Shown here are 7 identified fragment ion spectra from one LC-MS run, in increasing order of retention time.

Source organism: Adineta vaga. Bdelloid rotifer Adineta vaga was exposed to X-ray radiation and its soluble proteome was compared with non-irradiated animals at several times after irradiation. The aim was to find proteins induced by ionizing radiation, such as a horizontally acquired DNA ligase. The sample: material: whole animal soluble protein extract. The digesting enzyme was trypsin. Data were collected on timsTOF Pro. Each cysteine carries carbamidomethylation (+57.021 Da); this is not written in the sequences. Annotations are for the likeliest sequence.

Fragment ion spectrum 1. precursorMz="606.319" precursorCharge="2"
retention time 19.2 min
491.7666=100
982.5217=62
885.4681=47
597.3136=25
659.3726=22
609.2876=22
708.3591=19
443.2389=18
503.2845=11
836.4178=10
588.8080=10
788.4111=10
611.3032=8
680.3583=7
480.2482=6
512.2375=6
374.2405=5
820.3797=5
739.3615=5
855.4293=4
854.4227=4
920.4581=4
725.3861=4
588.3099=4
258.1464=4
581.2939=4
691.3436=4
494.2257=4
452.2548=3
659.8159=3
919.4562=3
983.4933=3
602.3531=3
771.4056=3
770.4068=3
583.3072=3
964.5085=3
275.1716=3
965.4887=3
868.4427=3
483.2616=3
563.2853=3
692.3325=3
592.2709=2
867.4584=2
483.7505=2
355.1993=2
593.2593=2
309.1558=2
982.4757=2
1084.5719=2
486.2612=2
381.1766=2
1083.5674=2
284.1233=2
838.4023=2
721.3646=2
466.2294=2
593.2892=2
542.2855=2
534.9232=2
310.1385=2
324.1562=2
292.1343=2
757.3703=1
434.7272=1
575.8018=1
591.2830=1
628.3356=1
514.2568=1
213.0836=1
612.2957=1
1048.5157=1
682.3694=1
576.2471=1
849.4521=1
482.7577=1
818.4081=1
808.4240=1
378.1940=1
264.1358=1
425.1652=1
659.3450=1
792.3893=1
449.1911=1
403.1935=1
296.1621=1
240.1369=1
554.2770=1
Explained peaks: 213.0836 [b2-NH3]; 258.1464 [y2-NH3]; 275.1716 [y2]; 284.1233 [internal PEG]; 296.1621 [internal TPP]; 309.1558 [b3-H2O]; 310.1385 [b3-NH3]; 324.1562 [internal PPE]; 374.2405 [y3]; 381.1766 [internal PPEG]; 434.7272 [y8-NH3(2+)]; 443.2389 [y8(2+)]; 480.2482 [internal PPEGV]; 482.7577 [y9-H2O(2+)]; 486.2612 [y4-NH3]; 491.7666 [y9(2+)]; 503.2845 [y4]; 512.2375 [internal PEGVE]; 542.2855 [y10(2+)]; 592.2709 [b6-H2O]; 593.2593 [b6-NH3]; 597.3136 [precursor-H2O(2+)]; 602.3531 [y5]; 609.2876 [internal PPEGVE]; 611.3032 [internal PEGVEV]; 659.3726 [y6]; 691.3436 [b7-H2O]; 692.3325 [b7-NH3]; 770.4068 [y7-H2O]; 788.4111 [y7]; 820.3797 [b8-H2O]; 838.4023 [b8]; 867.4584 [y8-H2O]; 868.4427 [y8-NH3]; 885.4681 [y8]; 919.4562 [b9-H2O]; 964.5085 [y9-H2O]; 965.4887 [y9-NH3]; 982.5217 [y9]; 1083.5674 [y10]; 1084.5719 [y10 iso1]
Peptide call: QTPPEGVEVQK
Conf.: confident

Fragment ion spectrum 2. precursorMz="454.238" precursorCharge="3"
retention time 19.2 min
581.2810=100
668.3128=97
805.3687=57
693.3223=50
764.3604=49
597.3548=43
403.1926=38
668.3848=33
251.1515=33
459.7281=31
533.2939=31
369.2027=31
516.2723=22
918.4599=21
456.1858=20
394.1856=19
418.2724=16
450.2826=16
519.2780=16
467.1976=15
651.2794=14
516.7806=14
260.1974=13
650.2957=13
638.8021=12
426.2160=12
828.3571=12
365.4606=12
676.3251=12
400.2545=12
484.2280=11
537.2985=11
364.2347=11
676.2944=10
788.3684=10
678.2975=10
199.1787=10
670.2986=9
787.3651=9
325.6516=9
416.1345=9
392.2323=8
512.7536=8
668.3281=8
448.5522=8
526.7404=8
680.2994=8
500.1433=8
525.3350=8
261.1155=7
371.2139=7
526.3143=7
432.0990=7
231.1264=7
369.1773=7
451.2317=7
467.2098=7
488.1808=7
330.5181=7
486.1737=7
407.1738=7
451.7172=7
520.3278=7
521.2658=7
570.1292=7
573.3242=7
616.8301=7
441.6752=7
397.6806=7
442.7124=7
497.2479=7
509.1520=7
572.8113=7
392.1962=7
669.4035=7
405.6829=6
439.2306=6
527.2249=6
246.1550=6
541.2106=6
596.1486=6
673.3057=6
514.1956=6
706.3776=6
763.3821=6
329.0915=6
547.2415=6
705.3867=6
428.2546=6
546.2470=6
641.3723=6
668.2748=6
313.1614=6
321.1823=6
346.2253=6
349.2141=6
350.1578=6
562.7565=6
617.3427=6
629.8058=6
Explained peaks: 325.6516 [y6-H2O(2+)]; 364.2347 [internal IIH]; 369.2027 [y3]; 394.1856 [y7-H2O(2+)]; 403.1926 [y7(2+)]; 459.7281 [y8(2+)]; 467.1976 [y4-NH3]; 484.2280 [y4]; 516.2723 [y9(2+)]; 572.8113 [y10(2+)]; 581.2810 [y5]; 650.2957 [y6-H2O]; 651.2794 [y6-NH3]; 668.3128 [y6]; 787.3651 [y7-H2O]; 805.3687 [y7]; 918.4599 [y8]
Peptide call: ESLIIHSPDGHR
Conf.: confident

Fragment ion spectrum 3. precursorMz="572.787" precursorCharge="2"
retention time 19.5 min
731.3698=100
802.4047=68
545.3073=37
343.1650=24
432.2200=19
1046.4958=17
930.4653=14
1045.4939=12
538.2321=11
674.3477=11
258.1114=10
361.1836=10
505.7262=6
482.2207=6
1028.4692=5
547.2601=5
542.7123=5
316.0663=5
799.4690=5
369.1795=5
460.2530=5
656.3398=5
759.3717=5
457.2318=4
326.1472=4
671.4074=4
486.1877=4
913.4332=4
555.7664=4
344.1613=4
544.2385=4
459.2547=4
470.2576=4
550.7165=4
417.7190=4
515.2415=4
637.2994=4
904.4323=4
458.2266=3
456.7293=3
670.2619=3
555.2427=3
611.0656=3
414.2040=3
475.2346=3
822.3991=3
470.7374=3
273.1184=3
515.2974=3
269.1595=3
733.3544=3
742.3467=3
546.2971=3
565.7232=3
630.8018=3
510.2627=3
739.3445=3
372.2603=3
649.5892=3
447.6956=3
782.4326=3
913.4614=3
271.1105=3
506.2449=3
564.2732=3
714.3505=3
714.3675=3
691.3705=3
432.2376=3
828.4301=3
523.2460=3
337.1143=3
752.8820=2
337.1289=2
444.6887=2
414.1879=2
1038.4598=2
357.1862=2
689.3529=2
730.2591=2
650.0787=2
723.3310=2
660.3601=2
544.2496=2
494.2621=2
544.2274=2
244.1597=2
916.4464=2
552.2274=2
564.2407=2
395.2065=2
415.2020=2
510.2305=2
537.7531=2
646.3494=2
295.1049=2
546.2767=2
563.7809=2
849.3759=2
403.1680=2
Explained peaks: 258.1114 [internal AGE]; 273.1184 [y2-NH3]; 343.1650 [b3]; 344.1613 [y3-NH3]; 357.1862 [y7-H2O(2+)]; 361.1836 [y3]; 414.2040 [b4]; 432.2200 [y4]; 456.7293 [y9-H2O(2+)]; 523.2460 [y10(2+)]; 545.3073 [y5]; 563.7809 [precursor-H2O(2+)]; 564.2732 [precursor-NH3(2+)]; 656.3398 [y6-H2O]; 674.3477 [y6]; 714.3505 [y7-NH3]; 731.3698 [y7]; 802.4047 [y8]; 913.4332 [y9-NH3]; 930.4653 [y9]; 1028.4692 [y10-NH3]; 1045.4939 [y10]
Peptide call: VDQAGELAADR
Conf.: confident

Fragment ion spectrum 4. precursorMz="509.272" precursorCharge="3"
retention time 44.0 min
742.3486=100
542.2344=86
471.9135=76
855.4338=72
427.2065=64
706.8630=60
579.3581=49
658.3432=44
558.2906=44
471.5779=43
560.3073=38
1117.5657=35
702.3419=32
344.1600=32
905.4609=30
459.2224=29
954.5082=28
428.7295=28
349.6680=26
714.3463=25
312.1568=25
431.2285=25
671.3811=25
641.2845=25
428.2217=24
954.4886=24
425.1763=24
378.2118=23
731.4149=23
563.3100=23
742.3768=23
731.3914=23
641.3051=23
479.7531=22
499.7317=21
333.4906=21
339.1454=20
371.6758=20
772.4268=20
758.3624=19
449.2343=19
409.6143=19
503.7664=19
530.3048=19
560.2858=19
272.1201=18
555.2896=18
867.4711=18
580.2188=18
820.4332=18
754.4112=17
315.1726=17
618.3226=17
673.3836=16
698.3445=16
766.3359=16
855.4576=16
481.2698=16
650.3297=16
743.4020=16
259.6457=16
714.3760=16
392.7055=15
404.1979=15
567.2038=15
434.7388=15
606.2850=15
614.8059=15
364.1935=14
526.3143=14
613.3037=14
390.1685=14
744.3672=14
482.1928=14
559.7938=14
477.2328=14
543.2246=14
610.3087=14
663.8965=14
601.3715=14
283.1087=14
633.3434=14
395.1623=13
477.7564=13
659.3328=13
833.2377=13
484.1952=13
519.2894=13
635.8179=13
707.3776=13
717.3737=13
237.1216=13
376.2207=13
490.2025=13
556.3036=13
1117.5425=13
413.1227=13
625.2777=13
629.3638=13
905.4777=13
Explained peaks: 371.6758 [y6(2+)]; 427.2065 [y3]; 428.2217 [y7(2+)]; 459.2224 [internal PPTY]; 471.5779 [y12(3+)]; 477.7564 [y8(2+)]; 542.2344 [y4]; 558.2906 [internal PPTYV]; 641.3051 [y5]; 658.3432 [y11(2+)]; 671.3811 [b6]; 698.3445 [y12-NH3(2+)]; 706.8630 [y12(2+)]; 742.3486 [y6]; 855.4338 [y7]; 954.5082 [y8]; 1117.5657 [y9]
Peptide call: LPPTYVLTVDHDR
Conf.: confident

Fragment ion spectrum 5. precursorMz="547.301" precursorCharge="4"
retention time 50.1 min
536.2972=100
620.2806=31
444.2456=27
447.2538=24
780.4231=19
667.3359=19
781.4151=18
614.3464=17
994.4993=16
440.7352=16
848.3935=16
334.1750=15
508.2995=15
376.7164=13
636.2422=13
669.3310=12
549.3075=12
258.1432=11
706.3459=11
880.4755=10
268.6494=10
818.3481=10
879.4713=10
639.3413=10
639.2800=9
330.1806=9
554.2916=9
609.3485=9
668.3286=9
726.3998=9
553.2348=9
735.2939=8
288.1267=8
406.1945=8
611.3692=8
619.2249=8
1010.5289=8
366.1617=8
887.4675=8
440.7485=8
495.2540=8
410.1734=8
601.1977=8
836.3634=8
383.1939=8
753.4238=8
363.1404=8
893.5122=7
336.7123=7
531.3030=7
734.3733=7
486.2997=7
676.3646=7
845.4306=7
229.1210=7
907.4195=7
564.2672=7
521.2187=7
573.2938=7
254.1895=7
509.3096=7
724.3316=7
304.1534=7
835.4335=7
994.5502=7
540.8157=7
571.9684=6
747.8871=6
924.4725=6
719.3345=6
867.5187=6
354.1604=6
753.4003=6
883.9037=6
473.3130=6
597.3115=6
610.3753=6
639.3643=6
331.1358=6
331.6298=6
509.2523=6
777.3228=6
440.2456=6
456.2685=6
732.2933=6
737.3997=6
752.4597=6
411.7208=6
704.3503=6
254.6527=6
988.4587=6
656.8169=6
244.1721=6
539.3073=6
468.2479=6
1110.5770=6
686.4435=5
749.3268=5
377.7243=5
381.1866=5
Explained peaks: 268.6494 [b4(2+)]; 334.1750 [b5(2+)]; 383.1939 [internal LDGP]; 411.7208 [y7(2+)]; 440.2456 [y8(2+)]; 447.2538 [b7(2+)]; 473.3130 [y4]; 508.2995 [a4]; 531.3030 [b9-H2O(2+)]; 536.2972 [b4]; 554.2916 [y10(2+)]; 571.9684 [b15(3+)]; 610.3753 [y5]; 639.3413 [a5]; 667.3359 [b5]; 780.4231 [b6]; 879.4713 [y8]; 880.4755 [y8 iso1]; 893.5122 [b7]; 994.4993 [y9]
Peptide call: LREHMIIVSLDGPDHNVIK
Conf.: confident

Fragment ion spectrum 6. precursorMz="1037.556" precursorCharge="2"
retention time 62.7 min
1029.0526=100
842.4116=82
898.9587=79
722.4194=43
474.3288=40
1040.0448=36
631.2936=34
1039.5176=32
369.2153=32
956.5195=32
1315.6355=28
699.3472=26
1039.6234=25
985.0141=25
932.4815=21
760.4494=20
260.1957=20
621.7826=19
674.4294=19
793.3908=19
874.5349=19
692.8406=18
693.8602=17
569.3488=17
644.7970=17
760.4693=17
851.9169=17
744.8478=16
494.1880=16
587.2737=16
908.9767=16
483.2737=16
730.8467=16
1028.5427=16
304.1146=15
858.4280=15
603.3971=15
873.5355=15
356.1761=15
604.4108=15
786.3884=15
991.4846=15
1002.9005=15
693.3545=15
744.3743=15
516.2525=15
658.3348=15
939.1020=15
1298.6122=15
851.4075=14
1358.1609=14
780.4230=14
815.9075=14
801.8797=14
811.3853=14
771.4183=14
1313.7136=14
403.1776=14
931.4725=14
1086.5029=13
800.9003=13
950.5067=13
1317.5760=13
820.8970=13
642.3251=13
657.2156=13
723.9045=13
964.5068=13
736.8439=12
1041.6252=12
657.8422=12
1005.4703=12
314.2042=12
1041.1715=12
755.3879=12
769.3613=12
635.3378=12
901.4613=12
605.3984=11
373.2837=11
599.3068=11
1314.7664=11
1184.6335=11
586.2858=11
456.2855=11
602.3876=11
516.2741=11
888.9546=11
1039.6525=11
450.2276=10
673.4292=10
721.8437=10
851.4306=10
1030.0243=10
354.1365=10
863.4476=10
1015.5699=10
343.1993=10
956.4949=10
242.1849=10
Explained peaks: 242.1849 [y2-H2O]; 260.1957 [y2]; 304.1146 [internal SSE]; 343.1993 [internal QTL]; 369.2153 [b4-H2O]; 373.2837 [y3]; 456.2855 [internal QTLL]; 474.3288 [y4]; 516.2741 [b5]; 602.3876 [y5]; 631.2936 [b6]; 657.8422 [b12(2+)]; 673.4292 [y6]; 692.8406 [b13-NH3(2+)]; 722.4194 [y13(2+)]; 744.3743 [b7]; 760.4494 [y7]; 771.4183 [y14-NH3(2+)]; 800.9003 [b15(2+)]; 842.4116 [b16-H2O(2+)]; 851.4075 [b16(2+)]; 851.9169 [b16(2+) iso1]; 873.5355 [y8]; 898.9587 [b17-H2O(2+)]; 931.4725 [y17(2+)]; 964.5068 [b18(2+)]; 1028.5427 [precursor-H2O(2+)]; 1029.0526 [precursor-NH3(2+)]; 1313.7136 [y12-NH3]
Peptide call: LVSSEDIGRDELSAQTLLK
Conf.: confident

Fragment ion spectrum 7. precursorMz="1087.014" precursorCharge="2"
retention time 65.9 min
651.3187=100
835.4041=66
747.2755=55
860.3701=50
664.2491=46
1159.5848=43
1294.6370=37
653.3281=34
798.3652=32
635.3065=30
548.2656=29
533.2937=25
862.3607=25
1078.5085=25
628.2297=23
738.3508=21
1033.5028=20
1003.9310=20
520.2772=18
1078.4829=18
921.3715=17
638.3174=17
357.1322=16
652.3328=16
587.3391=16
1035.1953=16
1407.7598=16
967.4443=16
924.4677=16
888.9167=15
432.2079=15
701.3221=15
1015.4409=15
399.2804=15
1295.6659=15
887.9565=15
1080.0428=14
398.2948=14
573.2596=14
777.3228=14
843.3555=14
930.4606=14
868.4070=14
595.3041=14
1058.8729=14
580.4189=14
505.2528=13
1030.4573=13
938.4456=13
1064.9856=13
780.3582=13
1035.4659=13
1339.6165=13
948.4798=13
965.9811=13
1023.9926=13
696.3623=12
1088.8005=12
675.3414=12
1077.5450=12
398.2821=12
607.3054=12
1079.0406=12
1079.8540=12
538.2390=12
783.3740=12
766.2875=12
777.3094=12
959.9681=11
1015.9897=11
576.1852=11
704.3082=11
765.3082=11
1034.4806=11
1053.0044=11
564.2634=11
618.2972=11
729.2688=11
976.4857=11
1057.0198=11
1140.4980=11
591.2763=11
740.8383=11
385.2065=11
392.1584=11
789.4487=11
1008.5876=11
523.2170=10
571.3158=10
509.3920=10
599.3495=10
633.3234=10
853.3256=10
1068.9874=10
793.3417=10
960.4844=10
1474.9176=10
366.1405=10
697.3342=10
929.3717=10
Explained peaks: 385.2065 [b4]; 520.2772 [a5]; 548.2656 [b5]; 635.3065 [b6]; 651.3187 [y5]; 738.3508 [y6]; 780.3582 [b7-H2O]; 798.3652 [b7]; 835.4041 [y7]; 948.4798 [y8]; 1078.5085 [precursor-NH3(2+)]; 1159.5848 [y10]
Peptide call: EAALYSYTDPNLPSPPYM(ox)K
Conf.: confident